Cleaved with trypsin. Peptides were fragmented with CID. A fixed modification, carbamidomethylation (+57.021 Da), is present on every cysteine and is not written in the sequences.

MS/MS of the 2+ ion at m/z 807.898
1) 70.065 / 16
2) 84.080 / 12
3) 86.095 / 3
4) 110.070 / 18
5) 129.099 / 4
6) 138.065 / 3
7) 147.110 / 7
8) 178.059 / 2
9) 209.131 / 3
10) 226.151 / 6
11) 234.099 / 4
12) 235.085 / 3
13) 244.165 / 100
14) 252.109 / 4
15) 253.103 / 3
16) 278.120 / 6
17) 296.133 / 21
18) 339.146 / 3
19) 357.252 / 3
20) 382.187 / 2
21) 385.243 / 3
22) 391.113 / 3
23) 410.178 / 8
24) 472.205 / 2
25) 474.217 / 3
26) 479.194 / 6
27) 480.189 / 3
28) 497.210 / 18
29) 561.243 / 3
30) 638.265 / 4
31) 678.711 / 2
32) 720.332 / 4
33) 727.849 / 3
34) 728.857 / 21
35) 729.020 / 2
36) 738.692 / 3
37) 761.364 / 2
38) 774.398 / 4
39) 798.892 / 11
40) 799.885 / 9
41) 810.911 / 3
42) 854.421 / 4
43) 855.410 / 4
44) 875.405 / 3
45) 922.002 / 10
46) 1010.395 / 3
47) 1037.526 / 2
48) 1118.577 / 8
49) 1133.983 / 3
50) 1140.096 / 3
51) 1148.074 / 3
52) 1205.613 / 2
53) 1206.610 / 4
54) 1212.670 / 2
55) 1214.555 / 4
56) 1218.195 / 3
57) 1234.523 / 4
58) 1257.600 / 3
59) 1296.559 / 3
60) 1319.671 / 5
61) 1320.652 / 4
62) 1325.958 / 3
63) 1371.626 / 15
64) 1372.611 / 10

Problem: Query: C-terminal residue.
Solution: K, that is, lysine.

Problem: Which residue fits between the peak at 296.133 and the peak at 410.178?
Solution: Gap of 114.045 observed, consistent with residue mass 114.043 for asparagine (N).

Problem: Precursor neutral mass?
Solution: With 1.00728 as the proton mass, (m/z − 1.00728) × 2 = 1613.781 Da.

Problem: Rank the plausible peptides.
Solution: TGHNSPLFSLSDDPK [firm]

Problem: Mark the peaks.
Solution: 147.110 y1+, 244.165 y2+, 474.217 y4+, 561.243 y5+, 761.364 y7+, 1118.577 y10+, 1205.613 y11+, 1319.671 y12+, 728.857 y13++, 296.133 b3+, 410.178 b4+, 497.210 b5+, 854.421 b8+, 1371.626 b13+, 720.332 y13-NH3++, 278.120 b3-H2O+, 479.194 b5-H2O+, 480.189 b5-NH3+, 798.892 parent-H2O++, 252.109 internal HN, 70.065 Imm-P, 84.080 Imm-K-NH3, 86.095 Imm-L/I, 110.070 Imm-H

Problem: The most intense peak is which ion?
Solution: That's y2+ at m/z 244.165, in other words the last 2 residues (PK), charge 1+.

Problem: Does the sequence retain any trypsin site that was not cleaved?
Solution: None present.

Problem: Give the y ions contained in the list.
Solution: y1, y2, y4, y5, y7, y10, y11, y12 and y13.